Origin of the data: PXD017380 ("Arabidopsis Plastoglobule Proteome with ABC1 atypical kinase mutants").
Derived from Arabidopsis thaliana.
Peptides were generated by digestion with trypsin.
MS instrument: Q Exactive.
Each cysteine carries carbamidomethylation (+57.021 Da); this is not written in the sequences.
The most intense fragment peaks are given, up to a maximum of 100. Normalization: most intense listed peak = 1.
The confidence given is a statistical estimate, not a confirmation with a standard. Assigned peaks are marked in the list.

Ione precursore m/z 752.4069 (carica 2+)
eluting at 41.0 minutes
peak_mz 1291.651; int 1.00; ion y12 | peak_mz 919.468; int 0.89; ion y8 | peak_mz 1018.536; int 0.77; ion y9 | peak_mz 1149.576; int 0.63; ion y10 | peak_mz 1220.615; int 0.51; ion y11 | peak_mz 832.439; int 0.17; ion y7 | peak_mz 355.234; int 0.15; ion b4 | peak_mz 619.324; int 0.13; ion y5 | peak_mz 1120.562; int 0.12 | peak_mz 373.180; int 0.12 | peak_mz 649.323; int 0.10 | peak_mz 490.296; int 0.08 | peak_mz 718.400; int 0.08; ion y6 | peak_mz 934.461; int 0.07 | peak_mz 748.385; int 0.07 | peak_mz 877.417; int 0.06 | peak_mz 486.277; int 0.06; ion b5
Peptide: VIAAMVSNVEAMIR, probability 99%
Modifications: none
Elemental formula: C64H114N18O19S2
Monoisotopic mass: 1502.7949 Da
Bond coverage: 8 of 13
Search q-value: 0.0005
Neutral mass: 1502.799 Da
Stretches of unproven order: V1-I2, E10-R14